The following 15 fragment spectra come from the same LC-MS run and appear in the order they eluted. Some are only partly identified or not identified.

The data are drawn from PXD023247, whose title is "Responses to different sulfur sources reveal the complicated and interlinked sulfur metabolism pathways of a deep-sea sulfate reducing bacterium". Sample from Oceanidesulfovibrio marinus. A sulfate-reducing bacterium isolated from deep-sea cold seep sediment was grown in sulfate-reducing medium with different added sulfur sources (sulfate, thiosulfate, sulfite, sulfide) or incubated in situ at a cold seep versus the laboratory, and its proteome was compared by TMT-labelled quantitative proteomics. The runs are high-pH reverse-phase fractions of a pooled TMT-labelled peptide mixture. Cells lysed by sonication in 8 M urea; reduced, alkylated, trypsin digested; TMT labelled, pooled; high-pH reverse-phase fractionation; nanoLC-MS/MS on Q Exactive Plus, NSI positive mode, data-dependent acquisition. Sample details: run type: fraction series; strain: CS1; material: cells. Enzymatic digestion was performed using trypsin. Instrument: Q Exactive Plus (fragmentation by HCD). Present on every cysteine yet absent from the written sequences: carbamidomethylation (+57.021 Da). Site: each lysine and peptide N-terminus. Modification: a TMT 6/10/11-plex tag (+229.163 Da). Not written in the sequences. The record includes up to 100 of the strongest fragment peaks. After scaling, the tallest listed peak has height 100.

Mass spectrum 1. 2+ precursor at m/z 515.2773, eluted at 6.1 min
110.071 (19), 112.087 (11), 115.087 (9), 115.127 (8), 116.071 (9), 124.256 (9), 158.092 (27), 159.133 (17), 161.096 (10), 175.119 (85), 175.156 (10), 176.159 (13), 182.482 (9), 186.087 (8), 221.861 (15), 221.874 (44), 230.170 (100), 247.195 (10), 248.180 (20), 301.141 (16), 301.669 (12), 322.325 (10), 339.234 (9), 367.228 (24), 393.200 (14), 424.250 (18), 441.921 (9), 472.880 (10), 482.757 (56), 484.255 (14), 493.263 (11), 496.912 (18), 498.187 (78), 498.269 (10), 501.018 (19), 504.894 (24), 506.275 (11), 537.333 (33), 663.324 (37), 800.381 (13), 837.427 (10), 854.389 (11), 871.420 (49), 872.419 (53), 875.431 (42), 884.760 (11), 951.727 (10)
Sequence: no peptide assigned

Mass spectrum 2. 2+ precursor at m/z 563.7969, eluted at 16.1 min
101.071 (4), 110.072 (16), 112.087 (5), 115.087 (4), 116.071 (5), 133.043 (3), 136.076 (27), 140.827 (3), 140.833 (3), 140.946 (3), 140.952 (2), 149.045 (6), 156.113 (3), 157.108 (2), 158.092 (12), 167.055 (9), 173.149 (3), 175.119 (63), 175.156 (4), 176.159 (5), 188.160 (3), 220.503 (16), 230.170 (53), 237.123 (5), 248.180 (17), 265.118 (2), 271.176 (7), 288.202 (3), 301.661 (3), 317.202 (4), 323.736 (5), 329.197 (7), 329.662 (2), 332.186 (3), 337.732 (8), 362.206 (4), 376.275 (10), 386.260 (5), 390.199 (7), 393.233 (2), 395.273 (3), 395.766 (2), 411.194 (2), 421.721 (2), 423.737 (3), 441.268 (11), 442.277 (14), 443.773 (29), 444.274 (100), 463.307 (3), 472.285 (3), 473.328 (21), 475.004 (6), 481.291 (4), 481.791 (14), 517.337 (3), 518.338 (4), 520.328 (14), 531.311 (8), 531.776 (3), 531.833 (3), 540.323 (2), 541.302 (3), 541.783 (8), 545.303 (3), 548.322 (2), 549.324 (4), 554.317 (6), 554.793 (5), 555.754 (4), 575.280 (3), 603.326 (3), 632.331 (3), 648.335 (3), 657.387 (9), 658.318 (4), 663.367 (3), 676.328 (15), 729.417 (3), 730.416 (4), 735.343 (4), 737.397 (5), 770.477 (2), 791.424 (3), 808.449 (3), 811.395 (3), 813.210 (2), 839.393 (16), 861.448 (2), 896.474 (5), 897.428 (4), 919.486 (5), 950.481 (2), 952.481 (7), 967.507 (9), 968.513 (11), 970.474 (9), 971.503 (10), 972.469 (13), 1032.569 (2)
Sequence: CGAGTYIR 65%; or something else 35%
Peak annotations:
y1 +R	175.119
y2 +I	288.202
y7	737.397
b1 +C	390.199
b4 +GAG	575.280
b5 +T	676.328
b6 +Y	839.393
b7 +I	952.481
y1-H2O	157.108
y1-NH3	158.092
y2-NH3	271.176
b5-H2O	658.318
a1	362.206
a5	648.335
a6	811.395
parent-H2O 2+	554.793
imm(R-NH3)	112.087
imm(C(cam))	133.043
imm(Y)	136.076
whole tag	230.170

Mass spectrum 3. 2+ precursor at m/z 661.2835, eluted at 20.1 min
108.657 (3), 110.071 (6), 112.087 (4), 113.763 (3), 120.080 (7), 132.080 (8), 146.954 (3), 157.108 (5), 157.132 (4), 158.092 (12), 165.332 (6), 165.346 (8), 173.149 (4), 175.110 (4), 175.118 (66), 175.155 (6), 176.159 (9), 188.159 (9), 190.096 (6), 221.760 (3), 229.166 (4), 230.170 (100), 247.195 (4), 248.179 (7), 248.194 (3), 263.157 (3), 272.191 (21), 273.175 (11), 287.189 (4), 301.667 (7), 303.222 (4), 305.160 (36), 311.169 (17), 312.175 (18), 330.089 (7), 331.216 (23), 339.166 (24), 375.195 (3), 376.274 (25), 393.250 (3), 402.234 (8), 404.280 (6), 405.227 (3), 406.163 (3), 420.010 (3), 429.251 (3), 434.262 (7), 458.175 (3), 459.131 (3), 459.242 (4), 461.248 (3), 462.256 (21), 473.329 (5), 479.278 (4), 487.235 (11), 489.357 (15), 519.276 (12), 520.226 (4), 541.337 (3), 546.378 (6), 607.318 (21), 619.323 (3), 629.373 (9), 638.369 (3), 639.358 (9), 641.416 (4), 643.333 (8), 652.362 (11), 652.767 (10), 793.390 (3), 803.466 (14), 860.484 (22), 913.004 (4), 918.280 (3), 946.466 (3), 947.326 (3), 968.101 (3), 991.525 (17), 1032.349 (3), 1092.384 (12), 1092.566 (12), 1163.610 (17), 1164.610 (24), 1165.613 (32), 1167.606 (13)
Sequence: no reliable match

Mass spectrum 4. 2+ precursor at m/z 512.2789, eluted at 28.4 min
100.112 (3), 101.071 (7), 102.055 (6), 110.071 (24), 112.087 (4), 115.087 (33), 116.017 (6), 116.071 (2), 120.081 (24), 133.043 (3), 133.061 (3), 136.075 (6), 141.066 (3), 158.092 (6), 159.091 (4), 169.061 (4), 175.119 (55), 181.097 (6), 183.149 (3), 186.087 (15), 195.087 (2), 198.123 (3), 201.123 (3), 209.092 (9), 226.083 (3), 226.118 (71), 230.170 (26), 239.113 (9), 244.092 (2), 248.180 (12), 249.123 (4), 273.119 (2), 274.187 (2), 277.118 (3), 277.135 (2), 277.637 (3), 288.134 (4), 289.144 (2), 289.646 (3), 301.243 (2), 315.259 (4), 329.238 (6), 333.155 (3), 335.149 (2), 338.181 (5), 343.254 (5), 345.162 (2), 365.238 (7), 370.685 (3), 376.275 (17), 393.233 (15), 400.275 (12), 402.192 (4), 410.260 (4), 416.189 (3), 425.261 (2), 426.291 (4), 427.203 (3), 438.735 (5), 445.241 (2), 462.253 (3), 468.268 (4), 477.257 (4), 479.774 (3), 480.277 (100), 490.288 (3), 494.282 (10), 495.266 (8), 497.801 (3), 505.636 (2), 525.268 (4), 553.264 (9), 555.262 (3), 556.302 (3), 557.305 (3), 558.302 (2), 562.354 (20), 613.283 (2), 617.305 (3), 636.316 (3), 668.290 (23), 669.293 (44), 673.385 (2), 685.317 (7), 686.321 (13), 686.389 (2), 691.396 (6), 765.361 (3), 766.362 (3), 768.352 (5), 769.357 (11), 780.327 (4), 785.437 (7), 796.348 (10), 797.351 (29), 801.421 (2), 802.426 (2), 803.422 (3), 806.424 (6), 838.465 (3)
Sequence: unidentified

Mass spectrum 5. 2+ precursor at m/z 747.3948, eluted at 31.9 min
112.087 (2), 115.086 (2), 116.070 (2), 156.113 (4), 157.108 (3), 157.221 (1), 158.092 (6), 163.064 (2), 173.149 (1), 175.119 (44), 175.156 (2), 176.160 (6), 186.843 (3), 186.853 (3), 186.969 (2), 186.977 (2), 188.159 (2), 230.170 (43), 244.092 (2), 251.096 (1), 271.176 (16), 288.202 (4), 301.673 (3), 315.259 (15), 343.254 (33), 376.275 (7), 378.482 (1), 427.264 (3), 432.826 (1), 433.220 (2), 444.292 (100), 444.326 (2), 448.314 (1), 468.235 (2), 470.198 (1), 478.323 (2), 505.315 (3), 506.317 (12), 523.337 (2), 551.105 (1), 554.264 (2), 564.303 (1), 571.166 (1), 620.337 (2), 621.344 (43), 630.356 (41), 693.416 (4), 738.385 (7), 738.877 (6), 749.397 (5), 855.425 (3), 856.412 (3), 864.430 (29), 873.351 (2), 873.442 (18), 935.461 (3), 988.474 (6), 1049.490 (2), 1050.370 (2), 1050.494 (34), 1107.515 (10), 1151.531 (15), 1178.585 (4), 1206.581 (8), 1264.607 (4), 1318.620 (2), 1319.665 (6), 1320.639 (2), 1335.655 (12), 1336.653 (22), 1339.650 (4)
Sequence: unidentified

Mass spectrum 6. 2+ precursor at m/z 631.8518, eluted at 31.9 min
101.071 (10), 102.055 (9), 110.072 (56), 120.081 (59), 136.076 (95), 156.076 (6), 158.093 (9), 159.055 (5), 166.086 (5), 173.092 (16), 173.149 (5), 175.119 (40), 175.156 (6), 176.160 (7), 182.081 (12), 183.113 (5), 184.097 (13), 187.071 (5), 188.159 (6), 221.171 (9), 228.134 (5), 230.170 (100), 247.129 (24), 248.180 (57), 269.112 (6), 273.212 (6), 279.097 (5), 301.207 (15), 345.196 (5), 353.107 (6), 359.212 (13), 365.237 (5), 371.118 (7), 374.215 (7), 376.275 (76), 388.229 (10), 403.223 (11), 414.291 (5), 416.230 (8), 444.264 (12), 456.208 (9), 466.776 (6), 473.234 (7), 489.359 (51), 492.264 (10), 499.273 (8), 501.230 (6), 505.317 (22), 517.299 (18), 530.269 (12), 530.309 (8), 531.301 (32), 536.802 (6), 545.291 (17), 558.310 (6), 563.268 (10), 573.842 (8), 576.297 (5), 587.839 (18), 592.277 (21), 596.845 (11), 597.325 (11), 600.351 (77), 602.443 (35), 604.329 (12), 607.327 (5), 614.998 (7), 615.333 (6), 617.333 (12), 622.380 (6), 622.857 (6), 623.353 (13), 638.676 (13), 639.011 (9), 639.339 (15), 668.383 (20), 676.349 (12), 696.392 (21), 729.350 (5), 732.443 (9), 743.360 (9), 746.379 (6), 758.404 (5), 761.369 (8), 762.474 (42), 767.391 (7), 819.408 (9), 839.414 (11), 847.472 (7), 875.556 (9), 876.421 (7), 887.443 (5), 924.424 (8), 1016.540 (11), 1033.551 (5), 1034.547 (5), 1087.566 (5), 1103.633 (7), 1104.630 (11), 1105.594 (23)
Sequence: ADM(ox)LIADIR 35%; or something else 65%
Peak annotations:
y1 +R	175.119
y3 +DI	403.223
y7	847.472
b1 +A	301.207
b2 +D	416.230
b3 +M(ox)	563.268
b4 +L	676.349
y1-NH3	158.093
y8-NH3 2+	473.234
b3-CH4SO	499.273
a1	273.212
parent-H2O 2+	622.857
whole tag	230.170

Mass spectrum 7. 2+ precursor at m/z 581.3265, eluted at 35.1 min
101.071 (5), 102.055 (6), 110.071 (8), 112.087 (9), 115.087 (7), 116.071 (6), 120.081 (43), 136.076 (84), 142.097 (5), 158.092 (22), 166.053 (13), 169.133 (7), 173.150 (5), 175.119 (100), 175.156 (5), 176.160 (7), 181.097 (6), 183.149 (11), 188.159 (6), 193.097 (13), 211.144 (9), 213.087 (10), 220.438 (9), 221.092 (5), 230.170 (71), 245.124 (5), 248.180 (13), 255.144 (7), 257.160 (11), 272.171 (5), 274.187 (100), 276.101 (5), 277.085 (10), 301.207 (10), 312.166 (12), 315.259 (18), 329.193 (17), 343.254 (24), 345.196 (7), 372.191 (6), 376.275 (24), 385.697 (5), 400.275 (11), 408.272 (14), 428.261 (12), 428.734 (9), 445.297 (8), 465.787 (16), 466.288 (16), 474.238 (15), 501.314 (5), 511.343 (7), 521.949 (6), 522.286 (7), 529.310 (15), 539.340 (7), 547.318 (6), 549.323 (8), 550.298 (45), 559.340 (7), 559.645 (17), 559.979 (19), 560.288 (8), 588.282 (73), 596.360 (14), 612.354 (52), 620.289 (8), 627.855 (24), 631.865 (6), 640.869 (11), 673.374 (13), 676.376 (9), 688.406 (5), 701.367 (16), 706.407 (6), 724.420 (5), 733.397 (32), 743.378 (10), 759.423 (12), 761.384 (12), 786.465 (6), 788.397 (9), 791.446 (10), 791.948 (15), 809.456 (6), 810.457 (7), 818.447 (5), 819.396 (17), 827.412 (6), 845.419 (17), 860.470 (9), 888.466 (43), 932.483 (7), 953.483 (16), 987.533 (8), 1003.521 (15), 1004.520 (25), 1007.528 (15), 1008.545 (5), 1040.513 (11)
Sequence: LGPDFEVR 80%; or something else 20%
Peak annotations:
y1 +R	175.119
y2 +V	274.187
y4 +FE	550.298
y7 +GPD	819.396
b1 +L	343.254
b2 +G	400.275
b4 +PD	612.354
b5 +F	759.423
b6 +E	888.466
b7 +V	987.533
y1-NH3	158.092
y2-NH3	257.160
a1	315.259
a6	860.470
imm(E)	102.055
imm(R-NH3)	112.087
imm(F)	120.081
whole tag	230.170
Likely co-fragmented peptide: DENISGYGFTVGPR, 3+, precursor 580.96. Ions: y2 272.171, y3 329.193, y4 428.261, b2 474.238, y5 529.310, b3 588.282, y6 676.376, b4 701.367, y7 733.397, b5 788.397, b6 845.419, y9 953.483, y10 1040.513

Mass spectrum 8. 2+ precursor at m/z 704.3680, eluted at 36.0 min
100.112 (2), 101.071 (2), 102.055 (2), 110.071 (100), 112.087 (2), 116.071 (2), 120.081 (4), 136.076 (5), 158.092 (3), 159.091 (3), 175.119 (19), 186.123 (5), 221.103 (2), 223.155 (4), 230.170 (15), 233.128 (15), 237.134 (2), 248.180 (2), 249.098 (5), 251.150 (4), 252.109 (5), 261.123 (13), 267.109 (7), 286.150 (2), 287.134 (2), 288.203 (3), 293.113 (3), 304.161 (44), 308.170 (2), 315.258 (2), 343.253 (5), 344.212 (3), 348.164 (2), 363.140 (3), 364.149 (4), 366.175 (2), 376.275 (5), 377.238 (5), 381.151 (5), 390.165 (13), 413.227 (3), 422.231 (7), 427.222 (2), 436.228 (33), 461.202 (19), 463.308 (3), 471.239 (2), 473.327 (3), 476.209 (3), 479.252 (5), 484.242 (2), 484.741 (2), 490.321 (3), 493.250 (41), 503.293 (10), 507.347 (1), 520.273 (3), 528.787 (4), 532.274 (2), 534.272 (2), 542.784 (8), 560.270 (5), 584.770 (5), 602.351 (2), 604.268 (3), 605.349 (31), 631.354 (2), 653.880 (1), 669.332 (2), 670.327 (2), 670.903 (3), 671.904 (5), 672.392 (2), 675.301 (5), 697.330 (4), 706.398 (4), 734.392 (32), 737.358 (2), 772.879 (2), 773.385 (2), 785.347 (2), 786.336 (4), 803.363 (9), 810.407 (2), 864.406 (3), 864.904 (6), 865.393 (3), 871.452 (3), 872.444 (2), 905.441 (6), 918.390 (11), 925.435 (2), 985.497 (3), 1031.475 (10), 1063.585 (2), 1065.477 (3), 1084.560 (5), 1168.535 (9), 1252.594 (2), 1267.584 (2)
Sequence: LMQMGDISAGR 35%; or something else 65%
Peak annotations:
y1 +R	175.119
y5	503.293
y10	1065.477
b1 +L	343.253
b3 +MQ	602.351
b6 +MGD	905.441
y1-NH3	158.092
y3-NH3	286.150
b5-NH3	773.385
a1	315.258
imm(Q)	101.071
imm(R-NH3)	112.087
whole tag	230.170
Likely co-fragmented peptide: FLDEHNVPYEAVHLDQAQGDER, 4+, precursor 703.60. Ions: y2 304.161, y4 476.209, b2 490.321, y5 604.268, b3 605.349, y6 675.301, b4 734.392, y7 803.363, b5 871.452, y8 918.390, b6 985.497, y9 1031.475, b7 1084.560, y10 1168.535

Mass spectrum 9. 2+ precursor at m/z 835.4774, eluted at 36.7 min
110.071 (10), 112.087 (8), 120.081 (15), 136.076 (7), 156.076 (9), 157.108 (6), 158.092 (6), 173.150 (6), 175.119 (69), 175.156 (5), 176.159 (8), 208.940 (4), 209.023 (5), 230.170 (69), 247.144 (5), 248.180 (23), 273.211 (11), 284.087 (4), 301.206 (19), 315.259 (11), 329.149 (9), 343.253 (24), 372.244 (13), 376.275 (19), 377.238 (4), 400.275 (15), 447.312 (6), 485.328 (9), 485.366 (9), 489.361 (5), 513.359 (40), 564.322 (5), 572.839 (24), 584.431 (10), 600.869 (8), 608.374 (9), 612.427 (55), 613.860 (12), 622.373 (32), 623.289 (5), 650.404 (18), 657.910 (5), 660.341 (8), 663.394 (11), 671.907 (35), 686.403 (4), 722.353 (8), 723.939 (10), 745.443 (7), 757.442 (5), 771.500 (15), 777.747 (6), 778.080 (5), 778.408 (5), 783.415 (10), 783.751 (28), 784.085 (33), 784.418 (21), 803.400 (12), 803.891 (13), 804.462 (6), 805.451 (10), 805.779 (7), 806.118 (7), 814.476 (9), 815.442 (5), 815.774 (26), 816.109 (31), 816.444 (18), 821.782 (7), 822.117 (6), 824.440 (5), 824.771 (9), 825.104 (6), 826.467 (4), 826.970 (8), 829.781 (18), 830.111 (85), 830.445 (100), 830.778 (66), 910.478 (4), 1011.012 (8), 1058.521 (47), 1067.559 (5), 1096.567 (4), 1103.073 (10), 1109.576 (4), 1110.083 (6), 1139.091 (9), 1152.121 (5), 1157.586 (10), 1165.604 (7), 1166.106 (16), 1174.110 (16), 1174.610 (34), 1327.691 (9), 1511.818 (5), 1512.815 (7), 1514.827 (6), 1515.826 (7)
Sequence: LGLVPTAESVQGNR 80%; or something else 20%
Peak annotations:
y1 +R	175.119
y6	660.341
y10	1058.521
y11 +V	1157.586
y13 +GL	1327.691
b1 +L	343.253
b2 +G	400.275
b3 +L	513.359
b4 +V	612.427
y1-H2O	157.108
y1-NH3	158.092
a1	315.259
a3	485.366
a4	584.431
parent-H2O 2+	826.467
imm(R-NH3)	112.087
whole tag	230.170
parent-H2O 2+ iso1	826.970

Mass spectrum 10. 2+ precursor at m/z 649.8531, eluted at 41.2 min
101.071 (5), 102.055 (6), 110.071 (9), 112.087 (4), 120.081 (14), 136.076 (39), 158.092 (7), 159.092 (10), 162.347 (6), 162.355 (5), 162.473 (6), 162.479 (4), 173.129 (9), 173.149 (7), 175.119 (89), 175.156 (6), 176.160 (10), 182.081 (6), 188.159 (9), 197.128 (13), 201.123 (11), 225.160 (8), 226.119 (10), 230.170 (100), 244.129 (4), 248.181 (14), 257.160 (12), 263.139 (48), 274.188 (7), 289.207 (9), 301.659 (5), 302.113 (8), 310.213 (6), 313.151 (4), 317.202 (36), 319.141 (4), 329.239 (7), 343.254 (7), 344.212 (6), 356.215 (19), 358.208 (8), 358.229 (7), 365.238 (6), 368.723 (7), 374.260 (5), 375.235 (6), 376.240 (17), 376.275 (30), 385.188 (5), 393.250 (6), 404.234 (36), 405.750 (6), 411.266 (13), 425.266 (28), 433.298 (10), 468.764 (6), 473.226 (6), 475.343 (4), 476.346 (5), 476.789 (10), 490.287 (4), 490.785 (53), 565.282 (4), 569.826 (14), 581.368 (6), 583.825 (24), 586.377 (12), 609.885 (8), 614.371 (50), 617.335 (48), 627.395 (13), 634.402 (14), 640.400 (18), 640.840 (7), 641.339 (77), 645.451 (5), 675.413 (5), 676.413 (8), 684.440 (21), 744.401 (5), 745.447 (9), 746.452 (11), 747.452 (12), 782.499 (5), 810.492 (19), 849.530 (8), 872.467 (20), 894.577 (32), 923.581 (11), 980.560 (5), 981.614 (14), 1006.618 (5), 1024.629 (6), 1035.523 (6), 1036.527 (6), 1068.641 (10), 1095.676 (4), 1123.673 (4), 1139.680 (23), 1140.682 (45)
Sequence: none found

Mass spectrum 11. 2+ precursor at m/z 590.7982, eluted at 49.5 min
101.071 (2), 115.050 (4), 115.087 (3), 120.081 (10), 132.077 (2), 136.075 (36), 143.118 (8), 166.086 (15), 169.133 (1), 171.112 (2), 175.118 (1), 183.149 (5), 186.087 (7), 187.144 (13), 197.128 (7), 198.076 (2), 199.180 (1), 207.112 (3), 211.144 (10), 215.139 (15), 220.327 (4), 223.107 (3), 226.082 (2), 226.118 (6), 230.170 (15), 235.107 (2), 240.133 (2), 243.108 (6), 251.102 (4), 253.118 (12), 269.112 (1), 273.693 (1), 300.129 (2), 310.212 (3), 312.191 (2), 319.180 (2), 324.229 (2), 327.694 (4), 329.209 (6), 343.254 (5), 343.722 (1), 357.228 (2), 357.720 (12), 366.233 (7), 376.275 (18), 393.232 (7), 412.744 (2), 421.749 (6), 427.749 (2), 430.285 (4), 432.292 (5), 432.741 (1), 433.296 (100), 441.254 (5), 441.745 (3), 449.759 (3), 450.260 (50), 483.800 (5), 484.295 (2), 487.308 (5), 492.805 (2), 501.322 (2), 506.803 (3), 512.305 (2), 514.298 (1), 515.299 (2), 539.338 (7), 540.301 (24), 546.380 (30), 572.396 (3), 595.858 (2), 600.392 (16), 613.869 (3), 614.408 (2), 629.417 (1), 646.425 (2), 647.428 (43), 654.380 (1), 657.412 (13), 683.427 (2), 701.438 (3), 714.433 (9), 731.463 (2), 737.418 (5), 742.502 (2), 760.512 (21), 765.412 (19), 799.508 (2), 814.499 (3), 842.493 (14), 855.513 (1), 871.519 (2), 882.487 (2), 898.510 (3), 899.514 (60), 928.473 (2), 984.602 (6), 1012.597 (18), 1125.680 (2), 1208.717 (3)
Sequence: unknown
A peptide near this m/z would explain some peaks: LSGLGGQGIITLGK, 3+, precursor 591.37. Ions: y1 376.275, b2 430.285, y2 433.296, b3 487.308, y3 546.380, b4 600.392, y4 647.428, b5 657.412, b6 714.433, y5 760.512, b7 842.493, b8 899.514, b9 1012.597, b10 1125.680

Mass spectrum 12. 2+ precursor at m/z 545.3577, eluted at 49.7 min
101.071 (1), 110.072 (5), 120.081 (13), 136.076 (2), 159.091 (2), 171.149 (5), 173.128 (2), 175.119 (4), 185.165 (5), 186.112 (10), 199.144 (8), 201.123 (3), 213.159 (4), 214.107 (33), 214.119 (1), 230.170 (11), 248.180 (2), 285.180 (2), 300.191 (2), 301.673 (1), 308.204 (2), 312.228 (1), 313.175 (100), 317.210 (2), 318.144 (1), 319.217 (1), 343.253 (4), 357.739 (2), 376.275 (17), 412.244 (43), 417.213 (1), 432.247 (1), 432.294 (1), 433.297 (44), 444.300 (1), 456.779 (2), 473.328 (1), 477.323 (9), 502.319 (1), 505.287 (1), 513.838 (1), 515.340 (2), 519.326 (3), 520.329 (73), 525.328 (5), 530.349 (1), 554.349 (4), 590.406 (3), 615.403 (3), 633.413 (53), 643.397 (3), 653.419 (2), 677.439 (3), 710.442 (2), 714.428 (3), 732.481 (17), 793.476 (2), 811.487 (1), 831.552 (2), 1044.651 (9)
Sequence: unknown

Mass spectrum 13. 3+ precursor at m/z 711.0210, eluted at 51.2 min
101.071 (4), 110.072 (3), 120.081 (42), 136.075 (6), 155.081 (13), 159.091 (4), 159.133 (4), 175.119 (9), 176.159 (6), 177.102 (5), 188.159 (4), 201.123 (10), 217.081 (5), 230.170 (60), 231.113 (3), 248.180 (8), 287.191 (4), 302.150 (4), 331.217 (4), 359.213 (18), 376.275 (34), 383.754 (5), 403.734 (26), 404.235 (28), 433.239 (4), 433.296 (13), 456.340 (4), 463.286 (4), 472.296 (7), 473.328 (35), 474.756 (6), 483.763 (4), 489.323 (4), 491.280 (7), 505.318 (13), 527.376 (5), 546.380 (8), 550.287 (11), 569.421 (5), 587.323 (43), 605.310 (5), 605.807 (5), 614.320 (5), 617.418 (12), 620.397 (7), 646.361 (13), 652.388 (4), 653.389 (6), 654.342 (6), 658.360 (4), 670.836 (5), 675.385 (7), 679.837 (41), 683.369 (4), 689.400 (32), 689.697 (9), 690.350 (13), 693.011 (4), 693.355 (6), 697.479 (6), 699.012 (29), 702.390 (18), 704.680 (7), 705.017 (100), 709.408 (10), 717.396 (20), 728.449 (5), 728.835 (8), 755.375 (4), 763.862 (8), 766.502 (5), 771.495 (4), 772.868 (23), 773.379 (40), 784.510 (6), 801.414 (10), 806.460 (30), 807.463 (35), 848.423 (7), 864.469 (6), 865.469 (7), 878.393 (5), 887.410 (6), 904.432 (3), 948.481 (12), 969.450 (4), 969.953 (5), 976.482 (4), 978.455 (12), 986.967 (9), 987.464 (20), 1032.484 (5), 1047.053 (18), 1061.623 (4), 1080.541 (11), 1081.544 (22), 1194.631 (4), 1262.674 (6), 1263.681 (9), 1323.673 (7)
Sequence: no reliable match
A peptide near this m/z would explain some peaks: GGFYFFPK, 2+, precursor 710.91. Ions: y1 376.275, y2 473.328, b3 491.280, y3 620.397, b4 654.342, b5 801.414, b6 948.481

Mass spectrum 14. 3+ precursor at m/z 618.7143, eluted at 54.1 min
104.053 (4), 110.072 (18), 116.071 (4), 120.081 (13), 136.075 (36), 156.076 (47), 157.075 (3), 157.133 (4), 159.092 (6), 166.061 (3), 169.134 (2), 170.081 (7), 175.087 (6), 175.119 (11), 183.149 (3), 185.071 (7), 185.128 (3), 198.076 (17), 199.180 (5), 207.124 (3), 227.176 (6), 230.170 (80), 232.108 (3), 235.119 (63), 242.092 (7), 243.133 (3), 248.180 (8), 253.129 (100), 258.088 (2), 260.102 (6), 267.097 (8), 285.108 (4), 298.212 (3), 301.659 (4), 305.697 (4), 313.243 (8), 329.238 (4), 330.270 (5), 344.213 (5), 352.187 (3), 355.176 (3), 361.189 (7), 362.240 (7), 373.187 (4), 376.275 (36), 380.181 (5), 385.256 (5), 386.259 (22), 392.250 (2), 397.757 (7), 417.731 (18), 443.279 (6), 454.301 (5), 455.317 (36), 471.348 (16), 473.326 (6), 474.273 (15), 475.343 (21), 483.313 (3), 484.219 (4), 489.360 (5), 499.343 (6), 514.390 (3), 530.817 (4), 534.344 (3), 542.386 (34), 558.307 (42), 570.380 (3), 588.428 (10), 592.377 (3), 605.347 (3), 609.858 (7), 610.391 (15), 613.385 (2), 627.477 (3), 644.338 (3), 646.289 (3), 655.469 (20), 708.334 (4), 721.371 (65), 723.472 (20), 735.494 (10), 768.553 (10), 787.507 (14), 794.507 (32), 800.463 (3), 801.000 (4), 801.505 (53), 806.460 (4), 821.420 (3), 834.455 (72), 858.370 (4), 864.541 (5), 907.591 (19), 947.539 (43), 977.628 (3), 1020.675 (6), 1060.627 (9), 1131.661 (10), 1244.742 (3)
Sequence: unidentified

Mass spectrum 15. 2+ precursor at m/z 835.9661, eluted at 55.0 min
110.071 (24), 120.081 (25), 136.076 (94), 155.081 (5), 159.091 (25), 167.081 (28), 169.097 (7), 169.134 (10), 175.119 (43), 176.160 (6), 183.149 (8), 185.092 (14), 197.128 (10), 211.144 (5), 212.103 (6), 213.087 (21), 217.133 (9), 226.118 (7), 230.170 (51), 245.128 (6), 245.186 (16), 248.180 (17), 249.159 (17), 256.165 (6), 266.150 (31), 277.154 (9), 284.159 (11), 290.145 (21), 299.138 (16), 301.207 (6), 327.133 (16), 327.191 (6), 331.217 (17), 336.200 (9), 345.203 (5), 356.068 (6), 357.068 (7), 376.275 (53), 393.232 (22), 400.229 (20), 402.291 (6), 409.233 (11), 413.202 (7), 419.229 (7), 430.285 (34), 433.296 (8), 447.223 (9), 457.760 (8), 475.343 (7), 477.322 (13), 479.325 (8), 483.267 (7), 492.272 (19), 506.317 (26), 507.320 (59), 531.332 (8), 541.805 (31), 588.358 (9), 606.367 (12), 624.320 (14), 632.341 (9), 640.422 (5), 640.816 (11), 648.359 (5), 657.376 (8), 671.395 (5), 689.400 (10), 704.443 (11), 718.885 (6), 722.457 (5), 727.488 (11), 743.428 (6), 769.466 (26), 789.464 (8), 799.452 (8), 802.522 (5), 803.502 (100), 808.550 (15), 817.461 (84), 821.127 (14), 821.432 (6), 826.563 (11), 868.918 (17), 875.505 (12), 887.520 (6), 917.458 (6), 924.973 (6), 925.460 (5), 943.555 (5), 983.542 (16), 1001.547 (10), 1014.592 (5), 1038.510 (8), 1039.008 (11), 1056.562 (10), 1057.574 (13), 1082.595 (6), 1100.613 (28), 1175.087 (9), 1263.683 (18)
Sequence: TSLGTQPSVYYII 98%
Peak annotations:
y2 +II	245.186
b1 +T	331.217
b3 +SL	531.332
b4 +G	588.358
b5 +T	689.400
b6 +Q	817.461
b8 +PS	1001.547
b9 +V	1100.613
b10 +Y	1263.683
b5-H2O	671.395
b6-H2O	799.452
b8-H2O	983.542
b9-H2O	1082.595
a6	789.464
PSV-H2O internal	266.150
PSV internal	284.159
PSVY internal	447.223
imm(Y)	136.076
whole tag	230.170